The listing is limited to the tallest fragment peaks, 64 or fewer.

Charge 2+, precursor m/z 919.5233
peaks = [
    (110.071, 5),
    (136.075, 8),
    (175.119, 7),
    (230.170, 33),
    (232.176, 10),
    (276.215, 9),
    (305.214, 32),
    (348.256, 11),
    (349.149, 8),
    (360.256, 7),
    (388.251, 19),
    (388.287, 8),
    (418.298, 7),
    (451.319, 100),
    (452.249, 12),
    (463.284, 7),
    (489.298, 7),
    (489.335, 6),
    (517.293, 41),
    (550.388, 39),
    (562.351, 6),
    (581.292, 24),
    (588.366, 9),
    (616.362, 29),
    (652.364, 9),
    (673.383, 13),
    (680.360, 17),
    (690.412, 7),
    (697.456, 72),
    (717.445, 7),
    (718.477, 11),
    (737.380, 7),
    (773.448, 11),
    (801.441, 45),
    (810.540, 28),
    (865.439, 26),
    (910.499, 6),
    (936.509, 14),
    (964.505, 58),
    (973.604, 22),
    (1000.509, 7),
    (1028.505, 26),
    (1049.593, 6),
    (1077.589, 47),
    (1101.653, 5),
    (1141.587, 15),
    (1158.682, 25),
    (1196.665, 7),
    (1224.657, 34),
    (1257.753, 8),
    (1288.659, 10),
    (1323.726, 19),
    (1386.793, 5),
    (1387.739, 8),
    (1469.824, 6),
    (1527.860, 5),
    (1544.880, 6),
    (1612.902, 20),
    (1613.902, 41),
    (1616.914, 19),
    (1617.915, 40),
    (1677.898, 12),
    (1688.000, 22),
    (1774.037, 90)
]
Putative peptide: (+304.21)-M(+15.99)EVGQYIFVK(+304.21)
Confidence: 99%
Modifications: a TMTpro tag on the N-terminus, oxidation on M1 and a TMTpro tag on K10
Formula: C73[13C]14H138N14[15N]4O22S
Calculated monoisotopic mass: 1837.0305 Da
Precursor error: +0.8 ppm
Explained intensity: 62%
Bond coverage: 9 of 9
Protein match: NADPH oxidase 2 (Cybb, Q61093)
Residues: 319-328
Organism: Mus musculus
Precursor neutral mass: 1837.032 Da
Order taken from the database: none
Fragment assignments:
imm(Y): 136.075
tag ion: 305.214
internal-GQY: 349.149
y1: 451.319
b1: 452.249
b2-CH4SO: 517.293
y2: 550.388
b2: 581.292
b3-CH4SO: 616.362
a3: 652.364
b4-CH4SO: 673.383
b3: 680.360
y3: 697.456
b4: 737.380
b5-CH4SO: 801.441
y4: 810.540
b5: 865.439
b6-CH4SO: 964.505
y5: 973.604
a6: 1000.509
b6: 1028.505
b7-CH4SO: 1077.589
y6: 1101.653
b7: 1141.587
y7: 1158.682
b8-CH4SO: 1224.657
y8: 1257.753
b8: 1288.659
b9-CH4SO: 1323.726
y9: 1386.793

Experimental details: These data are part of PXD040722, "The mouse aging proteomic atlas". The biological material was derived from Mus musculus. The proteins underwent trypsin digestion. MS used: Orbitrap Fusion Lumos.